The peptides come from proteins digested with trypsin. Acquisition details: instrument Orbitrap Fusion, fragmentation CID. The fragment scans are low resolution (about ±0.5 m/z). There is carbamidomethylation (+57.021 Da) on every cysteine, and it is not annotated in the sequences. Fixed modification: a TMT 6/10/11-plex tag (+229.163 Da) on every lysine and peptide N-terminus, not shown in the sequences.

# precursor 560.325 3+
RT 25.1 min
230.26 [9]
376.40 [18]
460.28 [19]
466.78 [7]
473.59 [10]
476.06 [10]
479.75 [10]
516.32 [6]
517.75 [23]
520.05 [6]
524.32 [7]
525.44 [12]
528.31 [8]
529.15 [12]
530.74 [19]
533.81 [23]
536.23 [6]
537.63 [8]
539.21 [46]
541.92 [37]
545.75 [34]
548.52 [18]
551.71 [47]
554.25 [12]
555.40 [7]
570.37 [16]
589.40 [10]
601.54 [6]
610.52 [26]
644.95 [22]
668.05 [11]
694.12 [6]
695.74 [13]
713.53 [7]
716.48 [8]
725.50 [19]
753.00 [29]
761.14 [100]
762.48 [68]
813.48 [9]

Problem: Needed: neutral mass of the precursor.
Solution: By the relation M = (m/z − 1.00728) × 3, M is 1677.953 Da.

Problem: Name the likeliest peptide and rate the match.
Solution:
1. DDEYKPPK [0.99]

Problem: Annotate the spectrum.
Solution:
y5²⁺: 545.75
y6²⁺: 610.52
b2: 460.28
y1: 376.40
y3: 570.37
y7²⁺: 668.05
y2: 473.59
b3: 589.40
y6-H2O²⁺: 601.54

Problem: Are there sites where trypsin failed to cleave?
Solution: None present.

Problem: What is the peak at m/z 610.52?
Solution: The m/z 610.52 peak is y6²⁺, meaning the last 6 residues (EYKPPK), charge 2+.